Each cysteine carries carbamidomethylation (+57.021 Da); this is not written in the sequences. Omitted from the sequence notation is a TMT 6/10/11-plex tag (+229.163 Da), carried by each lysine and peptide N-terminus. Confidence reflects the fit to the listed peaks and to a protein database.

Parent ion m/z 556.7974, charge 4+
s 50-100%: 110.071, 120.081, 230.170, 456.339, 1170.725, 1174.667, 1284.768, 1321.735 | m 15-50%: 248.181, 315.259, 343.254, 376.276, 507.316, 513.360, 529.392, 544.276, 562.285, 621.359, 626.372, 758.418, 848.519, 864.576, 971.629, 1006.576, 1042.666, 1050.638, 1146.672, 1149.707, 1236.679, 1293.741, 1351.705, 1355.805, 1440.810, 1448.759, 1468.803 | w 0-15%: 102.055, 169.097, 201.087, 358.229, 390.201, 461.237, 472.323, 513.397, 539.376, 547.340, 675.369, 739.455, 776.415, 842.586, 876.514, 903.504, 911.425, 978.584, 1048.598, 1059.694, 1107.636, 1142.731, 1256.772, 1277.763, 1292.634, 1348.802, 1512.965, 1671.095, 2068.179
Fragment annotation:
230.170: cleaved tag
120.081: immonium F
1448.759: y10
562.285: b3
376.276: y1
1351.705: y9
1236.679: y8
544.276: b3-18
102.055: immonium E
461.237: b2
390.201: b1
1107.636: y7
776.415: b5
675.369: b4
Assignment: CATITPDEARVEEFK [high]
Precursor error: -0.3 ppm
Protein: Isocitrate dehydrogenase [NADP], mitochondrial (IDH2, P48735)

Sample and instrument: Sample species: Homo sapiens. enzyme=trypsin. The measurements were made on Q Exactive HF-X. Fragment m/z values are singly charged equivalents where a charge could be assigned, and as recorded otherwise.